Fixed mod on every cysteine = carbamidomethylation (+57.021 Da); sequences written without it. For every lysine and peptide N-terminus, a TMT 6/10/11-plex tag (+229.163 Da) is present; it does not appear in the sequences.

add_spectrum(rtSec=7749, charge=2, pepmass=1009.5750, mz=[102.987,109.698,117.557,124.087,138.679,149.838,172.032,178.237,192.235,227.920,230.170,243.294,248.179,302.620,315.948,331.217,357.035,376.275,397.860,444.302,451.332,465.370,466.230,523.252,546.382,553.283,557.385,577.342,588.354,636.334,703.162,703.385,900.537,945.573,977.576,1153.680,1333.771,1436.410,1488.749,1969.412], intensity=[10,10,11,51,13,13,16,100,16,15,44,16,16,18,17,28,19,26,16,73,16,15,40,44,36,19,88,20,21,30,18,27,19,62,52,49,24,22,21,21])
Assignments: 376.275 y1 +K; 546.382 y3 +IG; 331.217 b1 +T; 444.302 b2 +L; 557.385 b3 +L; 900.537 y7-CH4SO; 1153.680 y10-CH4SO; 977.576 prec-CH4SO^2; 230.170 intact tag
Putative peptide: TLLPM[Oxidation]PGVM[Oxidation]VGDIGK
Reliability: 0.90
Other contenders: none
Modifications: oxidation on M5 and oxidation on M9
Calculated mass: 2017.1358 Da
Mass error: -0.2 ppm
Intensity explained: 35%
Bond coverage: 5 of 14
Protein's organism: Felis catus
Precursor neutral mass: 2017.135 Da
Order not fixed by the main ion series: P4-D12, I13-G14

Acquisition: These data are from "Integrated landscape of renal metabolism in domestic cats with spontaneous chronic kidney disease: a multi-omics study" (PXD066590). Sample source (organism): Felis catus. Experimental condition: material: kidney cortex. Proteolysis: trypsin. The measurements were made on Orbitrap Fusion Lumos.